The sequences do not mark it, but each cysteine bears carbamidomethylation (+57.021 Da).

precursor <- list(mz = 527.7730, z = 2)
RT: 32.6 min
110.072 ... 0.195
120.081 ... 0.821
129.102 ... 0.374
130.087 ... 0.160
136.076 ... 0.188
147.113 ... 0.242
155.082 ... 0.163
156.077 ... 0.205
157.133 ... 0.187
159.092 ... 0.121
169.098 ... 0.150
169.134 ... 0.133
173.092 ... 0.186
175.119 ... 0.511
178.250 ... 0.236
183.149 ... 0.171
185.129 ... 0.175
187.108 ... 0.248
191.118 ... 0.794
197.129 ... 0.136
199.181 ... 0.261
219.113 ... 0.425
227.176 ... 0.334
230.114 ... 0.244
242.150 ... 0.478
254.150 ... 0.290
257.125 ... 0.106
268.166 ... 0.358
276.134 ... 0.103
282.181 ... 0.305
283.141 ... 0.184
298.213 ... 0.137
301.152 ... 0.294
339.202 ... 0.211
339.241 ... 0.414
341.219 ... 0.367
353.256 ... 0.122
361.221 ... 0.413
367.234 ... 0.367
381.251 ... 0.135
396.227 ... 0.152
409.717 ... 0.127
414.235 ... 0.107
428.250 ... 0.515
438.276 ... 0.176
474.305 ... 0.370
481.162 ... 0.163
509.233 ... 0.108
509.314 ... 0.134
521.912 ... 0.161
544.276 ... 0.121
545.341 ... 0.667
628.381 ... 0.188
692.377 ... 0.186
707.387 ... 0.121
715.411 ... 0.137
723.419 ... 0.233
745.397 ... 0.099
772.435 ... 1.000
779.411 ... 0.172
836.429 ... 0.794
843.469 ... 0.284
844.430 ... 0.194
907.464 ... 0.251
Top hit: FAGSM[+15.9949]AISVR - confident
Modified residues: oxidation on M5; Molecular formula: C45H75N13O14S; Error: +3.5 ppm; Backbone bonds with an ion: 8 of 9; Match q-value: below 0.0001; Precursor neutral mass: 1053.531 Da
Explained peaks:
y1	175.119
y3	361.221
y4	474.305
y5	545.341
y6	692.377
y7	779.411
y8	836.429
y9	907.464
b2	219.113
b3	276.134
y6-CH4SO	628.381
y7-CH4SO	715.411
y8-CH4SO	772.435
y8-H2O++	409.717
y9-CH4SO	843.469
a2	191.118
F immonium	120.081

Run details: Sample organism: Moorella thermoacetica ATCC 39073. Sample conditions: strain: ATCC 39073. Digestion protease: trypsin. Note that the data were acquired on Orbitrap Fusion Lumos with HCD fragmentation.